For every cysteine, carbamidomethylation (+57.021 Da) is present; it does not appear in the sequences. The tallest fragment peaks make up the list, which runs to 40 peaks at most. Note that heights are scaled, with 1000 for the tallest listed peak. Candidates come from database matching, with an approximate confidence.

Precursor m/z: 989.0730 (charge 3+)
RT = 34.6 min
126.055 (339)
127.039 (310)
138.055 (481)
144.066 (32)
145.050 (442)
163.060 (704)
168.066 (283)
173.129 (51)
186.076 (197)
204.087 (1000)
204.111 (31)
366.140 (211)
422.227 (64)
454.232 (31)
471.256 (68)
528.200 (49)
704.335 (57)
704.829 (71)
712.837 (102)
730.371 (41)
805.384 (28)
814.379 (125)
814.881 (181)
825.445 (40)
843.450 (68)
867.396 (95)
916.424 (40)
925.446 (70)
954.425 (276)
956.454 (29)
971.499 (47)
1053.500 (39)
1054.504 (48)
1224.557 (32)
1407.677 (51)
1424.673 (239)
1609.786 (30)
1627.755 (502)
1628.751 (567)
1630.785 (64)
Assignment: SLGN(+1540.53)VSGCDISSTK (probable, 90%)
PTMs: an N-glycan of composition HexNAc2Hex7 on N4; Calculated mass: 2964.1898 Da; Precursor error: +2.5 ppm; Share of listed intensity explained: 65%; Bond coverage: 5 of 13; Species: Danio rerio; Observed mass: 2964.197 Da; Order not fixed by the main ion series: S1-L2, G3-N4, G7-I10, S11-K14
Ion assignments:
126.055 (339) <?>
127.039 (310) <?>
138.055 (481) <ox HexNAc fragment>
144.066 (32) <ox HexNAc fragment>
145.050 (442) <?>
163.060 (704) <?>
168.066 (283) <ox HexNAc-2H2O>
173.129 (51) <a2+>
186.076 (197) <ox HexNAc-H2O>
204.087 (1000) <ox HexNAc>
204.111 (31) <?>
366.140 (211) <ox HexHexNAc>
422.227 (64) <y4+>
454.232 (31) <b5-NH3+>
471.256 (68) <b5+>
528.200 (49) <ox Hex2HexNAc>
704.335 (57) <?>
704.829 (71) <?>
712.837 (102) <Y0++>
730.371 (41) <?>
805.384 (28) <?>
814.379 (125) <Y1++>
814.881 (181) <Y1++ iso1>
825.445 (40) <?>
843.450 (68) <?>
867.396 (95) <y8+>
916.424 (40) <?>
925.446 (70) <?>
954.425 (276) <y9+>
956.454 (29) <?>
971.499 (47) <?>
1053.500 (39) <y10+>
1054.504 (48) <y10+ iso1>
1224.557 (32) <y12+>
1407.677 (51) <?>
1424.673 (239) <Y0+>
1609.786 (30) <?>
1627.755 (502) <Y1+>
1628.751 (567) <Y1+ iso1>
1630.785 (64) <?>

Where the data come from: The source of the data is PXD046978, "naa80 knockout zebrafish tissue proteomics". Sample origin: Danio rerio. Experimental condition: material: gut; genotype: wild type. Peptides were produced with trypsin as the protease. Spectra were acquired by HCD fragmentation; the instrument was Orbitrap Exploris 480.